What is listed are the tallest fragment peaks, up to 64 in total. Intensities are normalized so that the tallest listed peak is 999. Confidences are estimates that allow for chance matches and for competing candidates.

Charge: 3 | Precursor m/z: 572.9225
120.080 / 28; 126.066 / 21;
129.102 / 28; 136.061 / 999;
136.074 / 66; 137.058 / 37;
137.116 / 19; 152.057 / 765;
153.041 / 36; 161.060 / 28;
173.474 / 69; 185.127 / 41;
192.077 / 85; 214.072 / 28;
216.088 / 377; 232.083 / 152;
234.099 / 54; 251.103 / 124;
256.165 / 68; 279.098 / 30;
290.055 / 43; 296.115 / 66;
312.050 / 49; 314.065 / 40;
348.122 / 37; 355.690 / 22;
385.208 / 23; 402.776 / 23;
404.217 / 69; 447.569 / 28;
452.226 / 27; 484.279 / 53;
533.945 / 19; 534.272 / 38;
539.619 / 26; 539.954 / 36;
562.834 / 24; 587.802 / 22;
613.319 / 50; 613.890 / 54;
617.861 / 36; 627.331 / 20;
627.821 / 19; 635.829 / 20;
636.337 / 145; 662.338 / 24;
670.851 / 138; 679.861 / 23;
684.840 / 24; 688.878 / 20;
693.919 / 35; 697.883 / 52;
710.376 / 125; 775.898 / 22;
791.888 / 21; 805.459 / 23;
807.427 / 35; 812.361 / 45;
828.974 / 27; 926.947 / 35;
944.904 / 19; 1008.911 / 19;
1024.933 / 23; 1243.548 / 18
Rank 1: DYS[Phospho]PSR[Label:13C(6)15N(4)]NPPEVEAR[Label:13C(6)15N(4)], very high, 99%
Monoisotopic mass: 1715.7419 Da
Bond coverage: 10 of 13
Protein match: Fibrosin-1-like protein (FBRSL1, Q9HCM7)
Protein positions: 1032-1045
Organism: Homo sapiens
Precursor neutral mass: 1715.746 Da
Fragment assignments: 136.074 (imm(Y)), 185.127 (y1), 251.103 (a2), 256.165 (y2), 279.098 (b2), 348.122 (b3-H3PO4), 355.690 (y6++), 385.208 (y3), 404.217 (y7++), 452.226 (y8-H2O++), 484.279 (y4), 587.802 (y10++), 613.319 (y5), 627.331 (y11-H2O++), 627.821 (y11-NH3++), 636.337 (y11++), 670.851 (y12-H3PO4++), 710.376 (y6), 807.427 (y7), 812.361 (b7-H3PO4)

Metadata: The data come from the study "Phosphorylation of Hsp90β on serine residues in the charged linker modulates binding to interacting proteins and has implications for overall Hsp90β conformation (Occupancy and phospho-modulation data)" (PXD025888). Species sampled: Homo sapiens. The instrument was Orbitrap Fusion.